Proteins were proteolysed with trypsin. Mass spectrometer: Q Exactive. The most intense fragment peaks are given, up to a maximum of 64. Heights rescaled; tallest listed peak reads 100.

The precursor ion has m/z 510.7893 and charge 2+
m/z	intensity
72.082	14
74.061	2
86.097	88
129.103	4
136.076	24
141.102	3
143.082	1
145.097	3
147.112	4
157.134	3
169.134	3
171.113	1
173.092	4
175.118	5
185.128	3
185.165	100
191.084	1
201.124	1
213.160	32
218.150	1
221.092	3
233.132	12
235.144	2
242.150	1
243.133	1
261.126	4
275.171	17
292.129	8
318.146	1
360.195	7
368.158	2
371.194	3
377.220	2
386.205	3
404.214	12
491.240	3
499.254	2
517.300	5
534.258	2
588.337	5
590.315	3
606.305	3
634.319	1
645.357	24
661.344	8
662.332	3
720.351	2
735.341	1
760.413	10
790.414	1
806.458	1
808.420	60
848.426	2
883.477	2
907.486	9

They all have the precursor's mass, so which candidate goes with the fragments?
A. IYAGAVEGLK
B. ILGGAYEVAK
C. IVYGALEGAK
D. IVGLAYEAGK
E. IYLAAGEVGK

C

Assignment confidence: 0.99
Peak labels: 72.08 imm. V, 86.10 imm. L/I, 129.10 y1-H2O, 136.08 imm. Y, 147.11 y1, 157.13 AL-CO internal, 185.13 AL internal, 185.17 a2, 201.12 y2-NH3, 213.16 b2, 218.15 y2, 221.09 YG internal, 242.15 GAL internal, 243.13 LE internal, 275.17 y3, 292.13 YGA internal, 371.19 GALE internal, 386.21 y4-H2O, 404.21 y4, 517.30 y5, 588.34 y6, 645.36 y7, 790.41 y8-H2O, 808.42 y8, 907.49 y9